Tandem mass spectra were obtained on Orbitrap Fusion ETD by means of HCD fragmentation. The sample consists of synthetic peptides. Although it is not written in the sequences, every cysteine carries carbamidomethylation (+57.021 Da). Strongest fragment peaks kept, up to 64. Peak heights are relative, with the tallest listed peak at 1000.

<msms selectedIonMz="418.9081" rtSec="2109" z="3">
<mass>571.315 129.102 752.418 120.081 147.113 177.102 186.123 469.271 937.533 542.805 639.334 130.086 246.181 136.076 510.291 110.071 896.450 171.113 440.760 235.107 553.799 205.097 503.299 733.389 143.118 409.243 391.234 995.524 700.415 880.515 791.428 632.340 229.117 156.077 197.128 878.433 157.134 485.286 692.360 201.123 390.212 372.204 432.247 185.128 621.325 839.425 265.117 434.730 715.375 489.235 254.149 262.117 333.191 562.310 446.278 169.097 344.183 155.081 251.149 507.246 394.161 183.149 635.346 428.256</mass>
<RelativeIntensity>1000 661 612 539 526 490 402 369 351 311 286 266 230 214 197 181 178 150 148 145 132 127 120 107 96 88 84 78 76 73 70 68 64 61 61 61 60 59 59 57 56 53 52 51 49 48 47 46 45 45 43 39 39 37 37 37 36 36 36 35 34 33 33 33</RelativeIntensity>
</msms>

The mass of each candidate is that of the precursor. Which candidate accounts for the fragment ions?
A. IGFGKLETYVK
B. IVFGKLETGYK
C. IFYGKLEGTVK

(A)

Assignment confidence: 99%
Assigned peaks:
F immonium: 120.081
y1-H2O: 129.102
y1-NH3: 130.086
Y immonium: 136.076
a2: 143.118
y1: 147.113
b2: 171.113
int. GF-CO: 177.102
int. GK: 186.123
int. GF: 205.097
y2: 246.181
int. GFG: 262.117
int. TY: 265.117
int. FGK: 333.191
int. LET: 344.183
int. GFGK: 390.212
y3-H2O: 391.234
int. ETY: 394.161
y3: 409.243
int. GKLE: 428.256
y7-NH3(2+): 432.247
y7(2+): 440.760
int. FGKL: 446.278
y8(2+): 469.271
b5-H2O: 485.286
b5: 503.299
int. LETY: 507.246
y4: 510.291
y9(2+): 542.805
y10-H2O(2+): 562.310
y10(2+): 571.315
y5-H2O: 621.325
y5: 639.334
y6: 752.418
y7: 880.515
y8: 937.533